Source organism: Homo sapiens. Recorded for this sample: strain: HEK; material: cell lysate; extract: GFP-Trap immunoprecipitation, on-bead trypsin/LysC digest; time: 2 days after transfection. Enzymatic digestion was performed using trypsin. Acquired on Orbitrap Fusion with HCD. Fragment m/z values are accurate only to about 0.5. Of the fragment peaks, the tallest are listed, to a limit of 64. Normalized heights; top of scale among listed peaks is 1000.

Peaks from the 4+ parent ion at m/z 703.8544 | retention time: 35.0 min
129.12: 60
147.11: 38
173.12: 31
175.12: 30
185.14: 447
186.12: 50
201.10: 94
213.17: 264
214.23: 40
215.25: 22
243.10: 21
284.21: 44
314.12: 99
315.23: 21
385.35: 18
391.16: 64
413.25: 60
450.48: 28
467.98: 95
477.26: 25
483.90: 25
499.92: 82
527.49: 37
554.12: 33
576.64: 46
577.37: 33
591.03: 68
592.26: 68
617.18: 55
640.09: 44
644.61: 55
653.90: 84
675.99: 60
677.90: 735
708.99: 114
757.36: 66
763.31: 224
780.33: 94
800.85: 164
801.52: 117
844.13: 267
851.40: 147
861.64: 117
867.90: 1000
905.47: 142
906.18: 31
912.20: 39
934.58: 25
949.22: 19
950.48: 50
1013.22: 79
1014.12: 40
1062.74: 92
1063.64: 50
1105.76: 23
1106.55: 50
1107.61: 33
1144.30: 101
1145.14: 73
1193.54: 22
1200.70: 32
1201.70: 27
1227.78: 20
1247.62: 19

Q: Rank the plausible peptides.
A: VLAELYVSDREGSDATGDGTKEKPFK, confident, 99%

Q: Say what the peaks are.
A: 867.90 -> y24+++, 185.14 -> a2, 844.13 -> y23+++, 213.17 -> b2, 763.31 -> y21+++, 800.85 -> y22+++, 905.47 -> y25+++, 861.64 -> y24-H2O+++, 708.99 -> y20+++, 1144.30 -> y21++, 467.98 -> y8++, 1062.74 -> y20++, 1013.22 -> y19++, 391.16 -> y3, 129.12 -> y1-H2O, 413.25 -> b4, 1106.55 -> y10, 284.21 -> b3, 912.20 -> y17++, 147.11 -> y1, 1107.61 -> y10 M+1, 1200.70 -> y22++, 934.58 -> y8

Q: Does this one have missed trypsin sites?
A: 2 missed: after R10 and K21.